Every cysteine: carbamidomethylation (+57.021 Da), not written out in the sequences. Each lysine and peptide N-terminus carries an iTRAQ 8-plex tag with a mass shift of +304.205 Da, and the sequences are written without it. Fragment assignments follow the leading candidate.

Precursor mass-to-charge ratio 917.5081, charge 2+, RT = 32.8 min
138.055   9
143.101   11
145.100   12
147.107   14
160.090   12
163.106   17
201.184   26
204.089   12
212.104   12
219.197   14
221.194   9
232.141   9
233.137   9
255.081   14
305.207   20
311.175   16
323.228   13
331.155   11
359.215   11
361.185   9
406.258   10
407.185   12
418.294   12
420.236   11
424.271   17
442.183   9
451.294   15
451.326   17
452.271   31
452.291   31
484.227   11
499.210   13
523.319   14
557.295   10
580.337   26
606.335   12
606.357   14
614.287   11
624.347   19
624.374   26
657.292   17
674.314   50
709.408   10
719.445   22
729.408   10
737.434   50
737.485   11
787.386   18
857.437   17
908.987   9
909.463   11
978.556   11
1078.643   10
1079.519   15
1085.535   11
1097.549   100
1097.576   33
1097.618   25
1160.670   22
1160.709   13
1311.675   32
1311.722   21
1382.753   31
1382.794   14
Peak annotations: y2 232.141; y3 361.185; y6 674.314; y7 787.386; y10 1097.549; y12 1311.675; y13 1382.753; b2 523.319; b3 624.374; b8 1160.709; y6-NH3 657.292; b3-H2O 606.357; b4-H2O 719.445; precursor-NH3²⁺ 908.987; PNV internal 311.175
Top hit: FATIPNVIPSEEGR (0.99)
Modifications: only the fixed ones | Explained intensity: 33% | Bonds covered: 8 of 13 | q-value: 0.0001 | Neutral mass: 1833.002 Da | Residues whose order the peaks leave open: P5-V7, P9-E11, G13-R14

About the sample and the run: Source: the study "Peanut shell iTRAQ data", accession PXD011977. Species sampled: Arachis hypogaea. Sample details: run type: fraction series; material: shell; extract: high-pH reversed-phase peptide fraction; itraq channels: mixed treatment conditions. Peptides were generated by digestion with trypsin. The instrument used was TripleTOF 5600.